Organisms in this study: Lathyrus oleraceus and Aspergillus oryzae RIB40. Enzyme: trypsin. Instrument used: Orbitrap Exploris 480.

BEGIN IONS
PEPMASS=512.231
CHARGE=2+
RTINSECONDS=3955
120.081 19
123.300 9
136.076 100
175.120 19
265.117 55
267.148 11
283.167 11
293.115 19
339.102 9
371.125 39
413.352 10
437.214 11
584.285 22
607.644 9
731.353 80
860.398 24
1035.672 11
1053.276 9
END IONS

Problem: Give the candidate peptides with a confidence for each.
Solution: YEFFFDR 99%

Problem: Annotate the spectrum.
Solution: {"y1": 175.120, "y3": 437.214, "y4": 584.285, "y5": 731.353, "y6": 860.398, "b2": 293.115, "a2": 265.117, "Imm-F": 120.081, "Imm-Y": 136.076}

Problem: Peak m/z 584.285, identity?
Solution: The peak at m/z 584.285 is assigned to y4, which represents the last 4 residues (FFDR), charge 1+.

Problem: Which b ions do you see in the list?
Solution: b2.